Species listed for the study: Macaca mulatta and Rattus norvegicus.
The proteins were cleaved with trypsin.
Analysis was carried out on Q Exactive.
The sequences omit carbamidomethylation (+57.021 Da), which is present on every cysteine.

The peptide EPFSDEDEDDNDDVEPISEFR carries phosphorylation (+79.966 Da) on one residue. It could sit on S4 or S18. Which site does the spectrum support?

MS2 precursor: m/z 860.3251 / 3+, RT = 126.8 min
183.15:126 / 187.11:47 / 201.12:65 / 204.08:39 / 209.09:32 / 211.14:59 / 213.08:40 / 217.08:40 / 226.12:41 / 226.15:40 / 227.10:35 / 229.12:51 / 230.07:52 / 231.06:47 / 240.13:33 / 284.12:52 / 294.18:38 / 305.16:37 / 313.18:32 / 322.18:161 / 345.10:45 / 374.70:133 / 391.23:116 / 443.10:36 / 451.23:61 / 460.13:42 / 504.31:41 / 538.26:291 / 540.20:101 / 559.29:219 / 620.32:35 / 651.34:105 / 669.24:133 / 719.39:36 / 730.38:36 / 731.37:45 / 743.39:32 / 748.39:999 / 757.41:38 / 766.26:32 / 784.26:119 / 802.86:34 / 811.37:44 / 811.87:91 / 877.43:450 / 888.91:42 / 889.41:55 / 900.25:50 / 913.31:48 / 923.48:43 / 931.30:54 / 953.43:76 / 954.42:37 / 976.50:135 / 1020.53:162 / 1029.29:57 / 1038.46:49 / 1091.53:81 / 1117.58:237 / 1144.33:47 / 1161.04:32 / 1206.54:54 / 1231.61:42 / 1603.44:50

The peptide is EPFS(+79.97)DEDEDDNDDVEPISEFR, with the modification on S4. S4 accounts for y4 at 538.26, y6 at 748.39 and y7 at 877.43, which S18 cannot do.

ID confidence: 99%
Peak annotations: y6 at 748.39; y7 at 877.43; y4 at 538.26; y2 at 322.18; y8 at 976.50; y6(2+) at 374.70; PI-CO internal at 183.15; y5 at 651.34; y9 at 1091.53; IS internal at 201.12; y3 at 451.23; PI internal at 211.14; b8 at 1029.29; y10 at 1206.54; DN internal at 230.07; VE internal at 229.12; b7 at 900.25; b13 at 1603.44; b9 at 1144.33; DD internal at 231.06; DDN internal at 345.10; y6-NH3 at 731.37; DDND internal at 460.13; y3(2+) at 226.12; SE internal at 217.08; y2-NH3 at 305.16; y6-H2O at 730.38; b2 at 227.10; b2-H2O at 209.09